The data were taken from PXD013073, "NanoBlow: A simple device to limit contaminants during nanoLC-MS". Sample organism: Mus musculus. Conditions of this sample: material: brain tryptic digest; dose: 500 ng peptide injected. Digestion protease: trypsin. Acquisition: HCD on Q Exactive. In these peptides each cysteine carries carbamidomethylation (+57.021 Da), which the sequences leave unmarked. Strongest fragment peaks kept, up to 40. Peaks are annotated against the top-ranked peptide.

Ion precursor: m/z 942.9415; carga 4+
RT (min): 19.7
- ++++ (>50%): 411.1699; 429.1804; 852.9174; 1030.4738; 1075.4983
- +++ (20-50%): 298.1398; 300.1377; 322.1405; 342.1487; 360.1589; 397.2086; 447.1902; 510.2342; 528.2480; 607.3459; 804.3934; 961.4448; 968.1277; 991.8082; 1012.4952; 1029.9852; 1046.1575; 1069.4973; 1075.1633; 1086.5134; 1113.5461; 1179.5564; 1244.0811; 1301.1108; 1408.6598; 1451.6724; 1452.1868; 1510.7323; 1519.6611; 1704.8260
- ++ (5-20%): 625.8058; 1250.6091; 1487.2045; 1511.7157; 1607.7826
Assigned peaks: 607.35 = y5, 1012.50 = y8 +FEE, 1113.55 = y9 +T, 1250.61 = y10 +H, 625.81 = y10++, 1510.73 = y12 +PY, 1607.78 = y13 +P, 804.39 = y13++, 1704.83 = y14 +P, 852.92 = y14++, 961.44 = y16++ +GC, 1029.99 = y17++ +H, 1086.51 = y18++ +L, 1179.56 = y19++ +W, 1244.08 = y20++ +E, 1451.67 = y24++, 968.13 = y24+++, 1487.20 = y25++ +A, 991.81 = y25+++, 1046.16 = y26+++ +Y, 1075.16 = y27+++ +S, 360.16 = b3 +EVM, 447.19 = b4 +S, 342.15 = b3-H2O, 429.18 = b4-H2O, 528.25 = b5-H2O, 322.14 = SYA internal, 1075.50 = y27+++ M+1
Assignment: EVMSVSYASTNLEWLHGCPPPYHTFEEPTYVK
How sure: high, 99%
Elemental formula: C172H246N40O52S2
Monoisotopic mass: 3767.7276 Da
Mass error: +2.5 ppm
Intensity explained: 72%
Backbone bonds with an ion: 18 of 31
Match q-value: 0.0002
Order taken from the database: E1-M3, S9-L12, G17-C18, P21-Y22, F25-E27, P28-K32